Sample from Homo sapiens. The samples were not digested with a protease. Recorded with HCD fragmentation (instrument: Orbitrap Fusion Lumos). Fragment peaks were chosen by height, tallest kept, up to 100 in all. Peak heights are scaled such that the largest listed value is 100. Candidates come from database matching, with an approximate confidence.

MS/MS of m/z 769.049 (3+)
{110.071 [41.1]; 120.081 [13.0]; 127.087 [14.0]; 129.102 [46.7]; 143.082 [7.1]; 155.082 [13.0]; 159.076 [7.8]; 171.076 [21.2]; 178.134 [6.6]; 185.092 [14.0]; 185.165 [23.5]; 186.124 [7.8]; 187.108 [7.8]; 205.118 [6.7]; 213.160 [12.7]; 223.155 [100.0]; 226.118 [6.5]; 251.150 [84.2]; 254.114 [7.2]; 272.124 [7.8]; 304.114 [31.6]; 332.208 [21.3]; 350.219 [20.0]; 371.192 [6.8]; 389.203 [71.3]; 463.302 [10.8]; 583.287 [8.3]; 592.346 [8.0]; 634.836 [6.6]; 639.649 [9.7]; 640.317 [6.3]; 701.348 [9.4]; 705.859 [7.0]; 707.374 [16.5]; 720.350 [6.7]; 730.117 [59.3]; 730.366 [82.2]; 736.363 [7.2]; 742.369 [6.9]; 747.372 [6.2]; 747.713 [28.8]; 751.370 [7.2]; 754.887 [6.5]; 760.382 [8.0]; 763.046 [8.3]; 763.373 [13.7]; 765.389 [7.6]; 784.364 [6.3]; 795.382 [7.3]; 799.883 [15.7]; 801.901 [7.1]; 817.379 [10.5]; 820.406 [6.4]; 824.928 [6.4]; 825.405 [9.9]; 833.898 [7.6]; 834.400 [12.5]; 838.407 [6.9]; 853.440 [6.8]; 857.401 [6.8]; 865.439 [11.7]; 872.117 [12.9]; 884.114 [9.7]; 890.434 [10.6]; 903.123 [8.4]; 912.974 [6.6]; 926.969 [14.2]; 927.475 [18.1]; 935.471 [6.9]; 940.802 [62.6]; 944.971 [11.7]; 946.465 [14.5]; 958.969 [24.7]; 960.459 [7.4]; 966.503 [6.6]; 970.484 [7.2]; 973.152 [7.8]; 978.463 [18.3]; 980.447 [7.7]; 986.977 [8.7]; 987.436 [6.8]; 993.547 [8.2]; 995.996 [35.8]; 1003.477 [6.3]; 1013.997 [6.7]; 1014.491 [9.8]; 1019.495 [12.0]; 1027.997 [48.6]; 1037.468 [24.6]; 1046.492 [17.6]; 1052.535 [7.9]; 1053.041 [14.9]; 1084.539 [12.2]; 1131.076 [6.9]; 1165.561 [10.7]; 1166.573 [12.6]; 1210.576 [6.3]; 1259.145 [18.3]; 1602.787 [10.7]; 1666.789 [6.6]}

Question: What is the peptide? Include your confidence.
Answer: HIVLEDGTKM[Oxidation]KGYSFGHPSSV (99%)

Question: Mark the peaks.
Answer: {"Imm-H": 110.071, "Imm-F": 120.081, "int. GT": 159.076, "int. PS": 185.092, "int. IV-CO": 185.165, "int. KG": 186.124, "y2-H2O": 187.108, "y2": 205.118, "int. IV": 213.160, "a2": 223.155, "b2": 251.150, "int. PSS-H2O": 254.114, "int. PSS": 272.124, "b3-H2O": 332.208, "b3": 350.219, "y4-H2O": 371.192, "y4": 389.203, "b4": 463.302, "y6": 583.287, "b5": 592.346, "b11^2+": 634.836, "b6": 707.374, "b13-NH3^2+": 736.363, "precursor-CH4SO^3+": 747.713, "precursor-H2O^3+": 763.046, "precursor-NH3^3+": 763.373, "y15^2+": 799.883, "y8": 817.379, "y16-CH4SO^2+": 825.405, "y16^2+": 857.401, "b8": 865.439, "b16^2+": 890.434, "y18-CH4SO^2+": 946.465, "b17^2+": 958.969, "y18^2+": 978.463, "y9": 980.447, "y19-CH4SO^2+": 995.996, "y19^2+": 1027.997, "y10": 1037.468, "y20-CH4SO^2+": 1052.535, "y20-CH4SO^2+ isotope": 1053.041, "y20^2+": 1084.539, "y11": 1165.561, "y11 isotope": 1166.573}

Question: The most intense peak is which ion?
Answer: The ion a2 accounts for m/z 223.155: the first 2 residues (HI), charge 1+, minus CO.

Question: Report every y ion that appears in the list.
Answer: y2, y4, y6, y8, y9, y10, y11, y15, y16, y18, y19 and y20.

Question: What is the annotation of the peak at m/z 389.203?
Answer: m/z 389.203 is assigned as y4, that is, the last 4 residues (PSSV), charge 1+.